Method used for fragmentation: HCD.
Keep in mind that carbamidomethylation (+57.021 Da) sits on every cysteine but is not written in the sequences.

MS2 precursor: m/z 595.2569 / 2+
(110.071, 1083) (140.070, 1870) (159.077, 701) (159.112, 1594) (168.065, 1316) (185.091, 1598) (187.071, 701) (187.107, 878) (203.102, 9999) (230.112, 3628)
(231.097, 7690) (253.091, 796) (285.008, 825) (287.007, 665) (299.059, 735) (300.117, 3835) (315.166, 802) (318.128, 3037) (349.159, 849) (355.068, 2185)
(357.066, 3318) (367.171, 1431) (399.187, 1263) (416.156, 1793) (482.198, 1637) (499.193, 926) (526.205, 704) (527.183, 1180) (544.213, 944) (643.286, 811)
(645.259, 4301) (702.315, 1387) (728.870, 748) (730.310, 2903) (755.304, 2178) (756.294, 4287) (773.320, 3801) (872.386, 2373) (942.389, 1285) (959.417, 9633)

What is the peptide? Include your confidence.
1. TESVQYDHPN [secure, 99%]

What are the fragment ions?
230.112 y2 | 367.171 y3 | 482.198 y4 | 645.259 y5 | 773.320 y6 | 872.386 y7 | 959.417 y8 | 231.097 b2 | 318.128 b3 | 349.159 y3-H2O | 755.304 y6-H2O | 756.294 y6-NH3 | 300.117 b3-H2O | 399.187 b4-H2O | 942.389 b8-H2O | 203.102 a2 | 159.112 internal SV-CO | 187.107 internal SV | 253.091 internal DH | 315.166 internal SVQ | 416.156 internal YDH | 544.213 internal QYDH | 110.071 H immonium

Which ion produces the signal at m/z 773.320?
m/z 773.320 is due to y6, that is, the last 6 residues (QYDHPN), charge 1+.

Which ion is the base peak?
That's a2 at m/z 203.102, in other words the first 2 residues (TE), charge 1+, minus CO.

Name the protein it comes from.
Nucleolar protein 12 (NOL12, Q9UGY1), residues 93 to 102.

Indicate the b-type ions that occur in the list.
b2 and b3.